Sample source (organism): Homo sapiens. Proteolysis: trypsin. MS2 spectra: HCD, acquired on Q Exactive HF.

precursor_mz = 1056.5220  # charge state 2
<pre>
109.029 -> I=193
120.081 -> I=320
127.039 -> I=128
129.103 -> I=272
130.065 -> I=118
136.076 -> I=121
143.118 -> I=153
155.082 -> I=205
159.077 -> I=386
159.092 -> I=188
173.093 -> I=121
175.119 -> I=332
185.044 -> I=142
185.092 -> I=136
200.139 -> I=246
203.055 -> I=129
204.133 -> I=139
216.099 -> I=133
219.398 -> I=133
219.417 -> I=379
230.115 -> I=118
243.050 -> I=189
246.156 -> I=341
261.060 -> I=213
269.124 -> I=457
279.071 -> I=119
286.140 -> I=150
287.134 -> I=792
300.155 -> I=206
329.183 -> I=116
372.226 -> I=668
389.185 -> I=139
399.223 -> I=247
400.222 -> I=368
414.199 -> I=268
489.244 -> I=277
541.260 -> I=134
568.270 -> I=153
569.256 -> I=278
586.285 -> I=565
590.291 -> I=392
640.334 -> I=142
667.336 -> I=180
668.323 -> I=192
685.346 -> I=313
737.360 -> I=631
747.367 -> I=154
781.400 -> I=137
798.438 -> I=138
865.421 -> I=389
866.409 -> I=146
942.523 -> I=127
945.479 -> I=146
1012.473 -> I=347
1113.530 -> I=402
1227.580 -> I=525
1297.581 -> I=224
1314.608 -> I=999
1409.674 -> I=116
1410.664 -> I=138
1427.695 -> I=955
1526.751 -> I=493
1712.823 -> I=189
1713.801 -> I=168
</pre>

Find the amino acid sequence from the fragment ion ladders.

The precursor has m/z 1056.5220 and charge 2+, which gives a neutral mass of 2111.029 Da.

Here is the y series, read from the C-terminus and starting from water plus a proton (19.018):
y1 175.119: +156.101 = R
y2 246.156: +71.037 = A
y4 489.244: +243.088 = maybe D + Q, or E + N, or G + W; order not shown
y5 590.291: +101.047 = T
y6 737.360: +147.069 = F
y7 865.421: +128.061 = Q
y8 1012.473: +147.052 = F
y9 1113.530: +101.057 = T
y10 1227.580: +114.050 = N
y11 1314.608: +87.028 = S
y12 1427.695: +113.087 = L/I
y13 1526.751: +99.056 = V
y14 1712.823: +186.072 = E(+57.02)
Subtract the last y ion from the whole peptide (MH+): 399.21 = an unresolved gap

Reading from the N-terminal end, the b series starts at a proton (1.007):
b2 173.093: +172.086 = maybe A + T; order not shown
b3 287.134: +114.041 = N
b4 400.222: +113.088 = L/I
b5 586.285: +186.063 = E(+57.02)
b6 685.346: +99.061 = V
b7 798.438: +113.092 = L/I

These steps get as far as (172.086 Da)NLE(+57.02)VLSNTFQFT(243.088 Da)AR, leaving the gaps open. Read L as L or I.

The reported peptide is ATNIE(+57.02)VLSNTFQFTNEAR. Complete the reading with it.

- AT: calculated 172.085, observed 172.086
- NE: calculated 243.086, observed 243.088
Its calculated mass is 2111.028 Da, and the precursor gives 2111.029.

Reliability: 90%
Fragment assignments: 120.08 imm F, 155.08 b2-H2O, 173.09 b2, 175.12 y1, 216.10 int. TN, 246.16 y2, 269.12 b3-H2O, 286.14 int. E(+57.02)V, 287.13 b3, 300.16 int. IE(+57.02), 329.18 int. TNI, 372.23 a4, 399.22 int. IE(+57.02)V, 400.22 b4, 414.20 int. NIE(+57.02), 489.24 y4, 568.27 b5-H2O, 569.26 b5-NH3, 586.29 b5, 590.29 y5, 667.34 b6-H2O, 668.32 b6-NH3, 685.35 b6, 737.36 y6, 781.40 b7-NH3, 798.44 b7, 865.42 y7, 1012.47 y8, 1113.53 y9, 1227.58 y10, 1297.58 y11-NH3, 1314.61 y11, 1409.67 y12-H2O, 1410.66 y12-NH3, 1427.70 y12, 1526.75 y13, 1712.82 y14